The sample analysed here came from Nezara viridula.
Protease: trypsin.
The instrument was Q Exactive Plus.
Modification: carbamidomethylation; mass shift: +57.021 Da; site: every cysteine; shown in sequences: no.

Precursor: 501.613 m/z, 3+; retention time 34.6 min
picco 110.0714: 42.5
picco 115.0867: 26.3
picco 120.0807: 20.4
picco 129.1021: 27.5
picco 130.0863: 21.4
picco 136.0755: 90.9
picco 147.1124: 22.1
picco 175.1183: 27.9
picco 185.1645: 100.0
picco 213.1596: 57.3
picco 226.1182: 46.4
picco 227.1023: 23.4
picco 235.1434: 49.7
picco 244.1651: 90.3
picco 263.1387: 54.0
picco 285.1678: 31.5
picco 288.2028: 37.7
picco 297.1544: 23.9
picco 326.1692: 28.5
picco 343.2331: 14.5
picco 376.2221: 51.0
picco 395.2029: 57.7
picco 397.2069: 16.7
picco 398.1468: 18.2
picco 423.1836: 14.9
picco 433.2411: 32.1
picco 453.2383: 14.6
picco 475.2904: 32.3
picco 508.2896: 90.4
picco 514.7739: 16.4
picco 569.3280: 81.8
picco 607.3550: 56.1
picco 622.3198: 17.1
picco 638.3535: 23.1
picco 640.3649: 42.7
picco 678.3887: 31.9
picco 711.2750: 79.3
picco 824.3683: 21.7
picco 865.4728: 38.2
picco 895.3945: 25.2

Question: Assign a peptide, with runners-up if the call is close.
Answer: IVYVYPQAPEVPK
Reliability: 0.99

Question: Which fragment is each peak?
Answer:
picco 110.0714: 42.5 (?)
picco 115.0867: 26.3 (?)
picco 120.0807: 20.4 (?)
picco 129.1021: 27.5 (y1-H2O)
picco 130.0863: 21.4 (y1-NH3)
picco 136.0755: 90.9 (imm(Y))
picco 147.1124: 22.1 (y1)
picco 175.1183: 27.9 (?)
picco 185.1645: 100.0 (a2)
picco 213.1596: 57.3 (b2)
picco 226.1182: 46.4 (PQ internal)
picco 227.1023: 23.4 (PE internal)
picco 235.1434: 49.7 (VY-CO internal)
picco 244.1651: 90.3 (y2)
picco 263.1387: 54.0 (VY internal)
picco 285.1678: 31.5 (y5^2)
picco 288.2028: 37.7 (?)
picco 297.1544: 23.9 (PQA internal)
picco 326.1692: 28.5 (PEV internal)
picco 343.2331: 14.5 (y3)
picco 376.2221: 51.0 (b3)
picco 395.2029: 57.7 (?)
picco 397.2069: 16.7 (APEV internal)
picco 398.1468: 18.2 (?)
picco 423.1836: 14.9 (?)
picco 433.2411: 32.1 (y8^2)
picco 453.2383: 14.6 (?)
picco 475.2904: 32.3 (b4)
picco 508.2896: 90.4 (?)
picco 514.7739: 16.4 (y9^2)
picco 569.3280: 81.8 (y5)
picco 607.3550: 56.1 (?)
picco 622.3198: 17.1 (PQAPEV internal)
picco 638.3535: 23.1 (b5)
picco 640.3649: 42.7 (y6)
picco 678.3887: 31.9 (?)
picco 711.2750: 79.3 (?)
picco 824.3683: 21.7 (?)
picco 865.4728: 38.2 (y8)
picco 895.3945: 25.2 (?)
Probably co-isolated: HMEPTDLAVIYGR [z=3] - y1 175.1183, y3 395.2029, b3 398.1468, y4 508.2896, y5 607.3550, y6 678.3887, b6 711.2750, b8 895.3945